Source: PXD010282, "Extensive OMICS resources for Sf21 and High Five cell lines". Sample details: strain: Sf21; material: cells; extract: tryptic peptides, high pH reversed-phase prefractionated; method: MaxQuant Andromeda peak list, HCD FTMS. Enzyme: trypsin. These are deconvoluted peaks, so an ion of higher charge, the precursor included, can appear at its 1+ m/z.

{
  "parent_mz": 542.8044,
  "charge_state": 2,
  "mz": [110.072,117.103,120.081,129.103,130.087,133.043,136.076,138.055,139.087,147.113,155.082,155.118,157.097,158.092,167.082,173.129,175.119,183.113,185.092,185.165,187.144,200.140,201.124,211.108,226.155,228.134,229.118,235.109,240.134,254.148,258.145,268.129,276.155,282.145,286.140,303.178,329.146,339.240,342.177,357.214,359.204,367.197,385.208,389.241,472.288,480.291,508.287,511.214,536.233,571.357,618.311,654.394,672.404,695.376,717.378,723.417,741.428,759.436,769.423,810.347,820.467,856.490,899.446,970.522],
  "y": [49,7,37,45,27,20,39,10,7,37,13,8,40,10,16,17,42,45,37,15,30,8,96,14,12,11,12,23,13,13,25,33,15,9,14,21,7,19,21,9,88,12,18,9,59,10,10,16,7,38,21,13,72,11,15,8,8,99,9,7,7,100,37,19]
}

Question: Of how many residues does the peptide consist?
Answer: 10 amino acid residues.

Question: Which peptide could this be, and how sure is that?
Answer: EVPSTVIPSR
Probability correct: 99%
Close rivals: none found

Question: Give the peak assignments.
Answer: 157.10 internal PS-CO, 158.09 y(1)-NH3, 167.08 internal PS-H2O, 175.12 y(1), 185.09 internal PS, 201.12 a(2), 211.11 b(2)-H2O, 229.12 b(2), 268.13 internal PST-H2O, 286.14 internal PST, 342.18 y(3)-NH3, 359.20 y(3), 385.21 internal VPST, 472.29 y(4), 571.36 y(5), 654.39 y(6)-H2O, 672.40 y(6), 741.43 y(7)-H2O, 759.44 y(7), 856.49 y(8)

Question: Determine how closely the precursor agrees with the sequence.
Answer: Calculated m/z: 542.8035; error: +1.7 ppm.

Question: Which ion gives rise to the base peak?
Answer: m/z 856.490 is labelled y(8), which refers to the last 8 residues (PSTVIPSR), charge 1+.

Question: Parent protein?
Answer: Uncharacterized protein LOC118267035 (LOC118267035, A0A9R0EIT7, Spodoptera frugiperda), residues 1622 to 1631 (shared; other genes: 2).

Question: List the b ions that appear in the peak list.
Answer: b2.